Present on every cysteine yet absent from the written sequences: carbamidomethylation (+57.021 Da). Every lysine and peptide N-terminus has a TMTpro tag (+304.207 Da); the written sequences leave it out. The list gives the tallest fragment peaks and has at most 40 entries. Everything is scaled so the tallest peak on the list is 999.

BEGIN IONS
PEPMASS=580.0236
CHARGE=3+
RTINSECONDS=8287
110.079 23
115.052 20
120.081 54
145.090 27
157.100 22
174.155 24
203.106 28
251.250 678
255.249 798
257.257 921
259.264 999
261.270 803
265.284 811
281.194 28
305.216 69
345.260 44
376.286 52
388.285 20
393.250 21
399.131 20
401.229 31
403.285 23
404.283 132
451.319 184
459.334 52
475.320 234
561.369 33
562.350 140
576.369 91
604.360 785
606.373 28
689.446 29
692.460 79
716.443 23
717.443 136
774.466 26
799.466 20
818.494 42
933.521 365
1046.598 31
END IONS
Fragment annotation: 451.319 -> y1; 692.460 -> y3; 404.283 -> b1; 475.320 -> b2; 604.360 -> b3; 717.443 -> b4; 818.494 -> b5; 933.521 -> b6; 1046.598 -> b7; 561.369 -> y2-H2O; 562.350 -> y2-NH3; 376.286 -> a1; 576.369 -> a3; 689.446 -> a4; 305.216 -> whole tag
Call: VAEITDLIQK (99%)
Modified residues: only the fixed ones
Chemical formula: C66[13C]14H138N14[15N]4O23
Calculated mass: 1737.0533 Da
Explained intensity: 30%
Order not fixed by the main ion series: I8-Q9

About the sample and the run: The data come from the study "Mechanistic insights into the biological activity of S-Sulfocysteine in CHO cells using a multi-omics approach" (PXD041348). Derived from Cricetulus griseus. Recorded for this sample: run type: fraction series; strain: CHO-K1 GS; material: cells; extract: tryptic peptides, high pH reversed-phase fraction; fraction: fraction 3. Protease for the digest: trypsin. Note that the instrument was timsTOF Pro.